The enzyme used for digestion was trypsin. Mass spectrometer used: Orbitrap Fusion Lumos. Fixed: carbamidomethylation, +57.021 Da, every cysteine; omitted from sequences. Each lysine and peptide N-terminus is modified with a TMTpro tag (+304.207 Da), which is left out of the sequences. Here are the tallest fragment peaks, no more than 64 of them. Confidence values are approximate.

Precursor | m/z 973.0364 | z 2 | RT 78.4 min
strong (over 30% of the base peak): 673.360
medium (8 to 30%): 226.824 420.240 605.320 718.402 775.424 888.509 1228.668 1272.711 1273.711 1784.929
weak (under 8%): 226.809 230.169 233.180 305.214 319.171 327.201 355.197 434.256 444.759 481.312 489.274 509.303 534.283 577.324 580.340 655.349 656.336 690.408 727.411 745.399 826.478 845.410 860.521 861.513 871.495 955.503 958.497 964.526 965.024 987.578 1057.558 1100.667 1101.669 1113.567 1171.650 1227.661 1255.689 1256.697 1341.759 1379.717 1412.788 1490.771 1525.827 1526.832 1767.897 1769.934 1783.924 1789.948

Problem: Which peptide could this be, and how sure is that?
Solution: {"DNAIGIVLGDPSGISGR": "99%"}

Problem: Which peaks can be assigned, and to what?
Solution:
- 305.214: intact tag
- 319.171: y3
- 355.197: int PSGI
- 420.240: b1
- 489.274: y5
- 534.283: b2
- 577.324: a3
- 605.320: b3
- 655.349: y7-H2O
- 656.336: y7-NH3
- 673.360: y7
- 690.408: a4
- 718.402: b4
- 775.424: b5
- 845.410: y9
- 888.509: b6
- 958.497: y10
- 964.526: p-NH3^2
- 965.024: p-NH3^2+i
- 987.578: b7
- 1057.558: y11
- 1100.667: b8
- 1227.661: y13
- 1255.689: b10-NH3
- 1256.697: b10-NH3+i
- 1272.711: b10
- 1273.711: b10+i
- 1525.827: y16

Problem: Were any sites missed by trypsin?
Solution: No site was missed.

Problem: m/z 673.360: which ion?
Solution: That's y7 at m/z 673.360, in other words the last 7 residues (PSGISGR), charge 1+.

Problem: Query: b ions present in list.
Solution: b1, b2, b3, b4, b5, b6, b7, b8 and b10.

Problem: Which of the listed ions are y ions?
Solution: y3, y5, y7, y9, y10, y11, y13 and y16.